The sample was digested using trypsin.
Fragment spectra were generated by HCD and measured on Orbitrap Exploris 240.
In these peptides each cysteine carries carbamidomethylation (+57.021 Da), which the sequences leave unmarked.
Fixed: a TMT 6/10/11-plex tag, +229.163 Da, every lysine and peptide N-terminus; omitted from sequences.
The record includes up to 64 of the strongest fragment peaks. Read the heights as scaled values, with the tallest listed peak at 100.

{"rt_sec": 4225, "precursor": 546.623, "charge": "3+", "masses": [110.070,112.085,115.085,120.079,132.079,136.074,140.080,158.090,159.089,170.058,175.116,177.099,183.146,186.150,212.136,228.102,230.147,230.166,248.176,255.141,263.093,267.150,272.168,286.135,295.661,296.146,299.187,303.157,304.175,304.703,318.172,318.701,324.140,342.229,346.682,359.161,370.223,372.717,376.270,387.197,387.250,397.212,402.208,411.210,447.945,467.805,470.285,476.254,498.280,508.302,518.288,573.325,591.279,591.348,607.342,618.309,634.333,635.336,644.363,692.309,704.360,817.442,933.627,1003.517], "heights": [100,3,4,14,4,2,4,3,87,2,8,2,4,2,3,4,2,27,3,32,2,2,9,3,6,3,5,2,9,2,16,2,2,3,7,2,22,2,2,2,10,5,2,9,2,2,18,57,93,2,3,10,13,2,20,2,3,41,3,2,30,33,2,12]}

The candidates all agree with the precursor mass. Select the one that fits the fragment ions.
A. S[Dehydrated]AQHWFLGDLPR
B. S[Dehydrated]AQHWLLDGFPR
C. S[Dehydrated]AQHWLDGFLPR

B - S[Dehydrated]AQHWLLDGFPR.

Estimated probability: 90%
Peak annotations:
- 110.070: imm(H)
- 498.280: b3
- 159.089: imm(W)
- 476.254: y4
- 635.336: b4
- 817.442: y7
- 255.141: y2-NH3
- 704.360: y6
- 230.166: whole tag
- 370.223: b2
- 607.342: a4
- 470.285: a3
- 318.172: b4²⁺
- 120.079: imm(F)
- 591.279: y5
- 1003.517: y8
- 272.168: y2
- 411.210: b5²⁺
- 175.116: y1
- 299.187: b1
- 158.090: y1-NH3
- 286.135: internal LDG
- 342.229: a2
- 112.085: imm(R-NH3)
- 296.146: y5²⁺
- 618.309: b4-NH3
- 324.140: internal HW
- 402.208: y3-NH3